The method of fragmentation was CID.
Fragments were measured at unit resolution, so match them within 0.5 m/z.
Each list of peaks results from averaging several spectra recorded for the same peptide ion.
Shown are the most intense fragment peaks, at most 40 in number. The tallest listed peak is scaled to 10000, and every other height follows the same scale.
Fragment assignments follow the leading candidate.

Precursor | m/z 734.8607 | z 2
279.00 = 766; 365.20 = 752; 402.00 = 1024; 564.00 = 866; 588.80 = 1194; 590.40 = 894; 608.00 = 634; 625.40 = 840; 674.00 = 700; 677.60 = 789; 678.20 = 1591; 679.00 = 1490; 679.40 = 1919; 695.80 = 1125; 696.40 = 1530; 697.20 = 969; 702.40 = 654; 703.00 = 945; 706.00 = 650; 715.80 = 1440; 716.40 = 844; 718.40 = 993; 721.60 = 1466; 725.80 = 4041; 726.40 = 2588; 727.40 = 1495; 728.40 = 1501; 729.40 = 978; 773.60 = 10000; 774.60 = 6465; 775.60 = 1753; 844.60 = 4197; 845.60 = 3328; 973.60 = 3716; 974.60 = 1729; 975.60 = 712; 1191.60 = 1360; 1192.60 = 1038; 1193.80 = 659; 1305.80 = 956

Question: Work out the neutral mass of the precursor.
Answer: By the relation M = (m/z − 1.00728) × 2, M is 1467.707 Da.

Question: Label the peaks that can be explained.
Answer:
y7 773.60
y8 +A 844.60
y9 +E 973.60
y11 +SM 1191.60
y12 +N 1305.80
b3 +YNS 365.20
b5 +ME 625.40
b6 +A 696.40
b6-H2O 678.20
b6-NH3 679.40
precursor-H2O++ 725.80
y7 isotope 774.60
y9 isotope 974.60
y11 isotope 1192.60

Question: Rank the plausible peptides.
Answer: YNSMEAPPAYVVK
P(correct): 99%

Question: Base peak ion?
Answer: mz=773.60; ion=y7; description=the last 7 residues (PPAYVVK), charge 1+

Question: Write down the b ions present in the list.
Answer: b3, b5 and b6.